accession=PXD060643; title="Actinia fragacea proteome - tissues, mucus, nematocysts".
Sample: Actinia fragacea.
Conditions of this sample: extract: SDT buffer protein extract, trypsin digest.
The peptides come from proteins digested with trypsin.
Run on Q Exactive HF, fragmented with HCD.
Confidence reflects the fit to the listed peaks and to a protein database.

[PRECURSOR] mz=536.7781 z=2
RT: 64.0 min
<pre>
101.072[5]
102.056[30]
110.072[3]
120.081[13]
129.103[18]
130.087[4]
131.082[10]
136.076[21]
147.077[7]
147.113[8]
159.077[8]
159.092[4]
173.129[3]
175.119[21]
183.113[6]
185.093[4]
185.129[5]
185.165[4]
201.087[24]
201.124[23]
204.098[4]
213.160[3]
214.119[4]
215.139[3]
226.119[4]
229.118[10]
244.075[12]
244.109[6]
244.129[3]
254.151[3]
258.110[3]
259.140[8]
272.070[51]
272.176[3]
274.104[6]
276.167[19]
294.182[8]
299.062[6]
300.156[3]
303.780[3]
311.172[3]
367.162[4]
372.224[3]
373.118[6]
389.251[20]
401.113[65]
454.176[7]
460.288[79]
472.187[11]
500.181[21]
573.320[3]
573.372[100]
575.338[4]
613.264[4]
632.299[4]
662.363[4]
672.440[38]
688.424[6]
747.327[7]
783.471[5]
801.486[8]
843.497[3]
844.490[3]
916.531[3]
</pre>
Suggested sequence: C(pyrocam)GAEVIALTR [70%]
Observed mass: 1071.542 Da
Ions assigned:
102.056 → imm E
175.119 → y1
185.129 → int. IA
185.165 → int. VI-CO
201.087 → int. AE
201.124 → int. EV-CO
213.160 → int. VI
215.139 → int. LT
229.118 → int. EV
244.075 → a3
258.110 → int. GAE
259.140 → y2-NH3
272.070 → b3
276.167 → y2
300.156 → int. AEV
372.224 → y3-NH3
373.118 → a4
389.251 → y3
401.113 → b4
460.288 → y4
472.187 → a5
500.181 → b5
573.372 → y5
613.264 → b6
672.440 → y6
783.471 → y7-H2O
801.486 → y7